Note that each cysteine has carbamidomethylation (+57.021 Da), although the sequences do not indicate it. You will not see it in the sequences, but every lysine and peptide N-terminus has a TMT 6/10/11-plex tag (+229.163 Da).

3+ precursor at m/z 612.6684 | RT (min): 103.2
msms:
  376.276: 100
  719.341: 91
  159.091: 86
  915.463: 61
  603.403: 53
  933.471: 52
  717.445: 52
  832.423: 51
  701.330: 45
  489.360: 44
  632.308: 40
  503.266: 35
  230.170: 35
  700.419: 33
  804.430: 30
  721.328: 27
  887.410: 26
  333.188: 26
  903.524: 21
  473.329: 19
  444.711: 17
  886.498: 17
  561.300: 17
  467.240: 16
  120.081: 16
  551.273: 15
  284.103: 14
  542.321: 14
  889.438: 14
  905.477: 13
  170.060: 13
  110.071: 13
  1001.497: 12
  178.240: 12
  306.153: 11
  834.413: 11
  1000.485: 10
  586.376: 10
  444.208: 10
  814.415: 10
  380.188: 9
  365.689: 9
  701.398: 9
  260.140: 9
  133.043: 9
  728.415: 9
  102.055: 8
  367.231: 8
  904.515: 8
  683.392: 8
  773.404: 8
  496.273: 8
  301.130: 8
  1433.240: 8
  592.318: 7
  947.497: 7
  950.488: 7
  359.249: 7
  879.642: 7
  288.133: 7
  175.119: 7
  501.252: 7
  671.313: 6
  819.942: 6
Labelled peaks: 102.055: immonium E, 159.091: immonium W, 230.170: intact tag, 260.140: TW-CO internal, 288.133: TW internal, 301.130: WN internal, 359.249: y_1-NH3, 376.276: y_1, 489.360: y_2, 503.266: b_3, 586.376: y_3-NH3, 603.403: y_3, 632.308: b_4, 700.419: y_4-NH3, 701.330: b_5-H2O, 717.445: y_4, 719.341: b_5, 804.430: a_6, 814.415: b_6-H2O, 832.423: b_6, 886.498: y_5-NH3, 903.524: y_5, 905.477: a_7, 915.463: b_7-H2O, 933.471: b_7
Likeliest peptide: SADESLTWNNLK
Reliability: 0.99
Modified residues: only the fixed ones | Calculated mass: 1834.9831 Da | Error: +0.2 ppm | Share of listed intensity explained: 67% | Bonds covered: 9 of 11 | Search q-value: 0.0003 | Source protein: Serotransferrin (TF, A0ABI7XZV6) | Protein positions: 460-471 | Measured neutral mass: 1834.983 Da | Stretches of unproven order: S1-D3

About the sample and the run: Sample source (organism): Felis catus. Sample details: material: kidney medulla. Protease used: trypsin. The mass spectrometer was Orbitrap Fusion Lumos.